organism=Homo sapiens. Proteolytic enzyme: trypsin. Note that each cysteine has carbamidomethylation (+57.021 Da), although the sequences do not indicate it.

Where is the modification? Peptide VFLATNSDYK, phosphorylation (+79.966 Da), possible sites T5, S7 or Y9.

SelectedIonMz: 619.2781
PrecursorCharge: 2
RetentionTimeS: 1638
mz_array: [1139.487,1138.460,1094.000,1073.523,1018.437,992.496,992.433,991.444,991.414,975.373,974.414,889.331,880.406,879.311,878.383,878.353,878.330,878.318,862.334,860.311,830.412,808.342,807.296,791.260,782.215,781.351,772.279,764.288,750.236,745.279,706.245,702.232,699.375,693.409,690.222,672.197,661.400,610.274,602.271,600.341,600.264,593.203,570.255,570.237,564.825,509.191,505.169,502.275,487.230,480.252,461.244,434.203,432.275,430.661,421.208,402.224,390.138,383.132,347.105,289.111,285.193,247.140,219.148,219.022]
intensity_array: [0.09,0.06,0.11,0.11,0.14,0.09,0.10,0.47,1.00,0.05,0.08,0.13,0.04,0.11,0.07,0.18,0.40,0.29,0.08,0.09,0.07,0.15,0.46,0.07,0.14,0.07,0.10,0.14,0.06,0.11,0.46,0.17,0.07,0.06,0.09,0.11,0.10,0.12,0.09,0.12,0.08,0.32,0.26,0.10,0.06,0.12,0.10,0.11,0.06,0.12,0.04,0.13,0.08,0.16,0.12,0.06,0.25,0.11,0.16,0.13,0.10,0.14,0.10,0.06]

site: Y9 | peptide: VFLATNSDY[Phospho]K. Placement on Y9 fits y2 at 390.138 and y3 at 505.169; placement on S7 does not. The modification must be on Y9, not on T5, to fit y2 at 390.138, y3 at 505.169 and y5 at 706.245.

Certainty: almost certain, 99%
Fragment matches: 219.148 -> a2 | 247.140 -> b2 | 390.138 -> y2 | 430.661 -> y7-H2O++ | 505.169 -> y3 | 610.274 -> parent-H2O++ | 706.245 -> y5 | 807.296 -> y6 | 830.412 -> b8-H2O | 860.311 -> y7-H2O | 878.330 -> y7 | 991.414 -> y8 | 1138.460 -> y9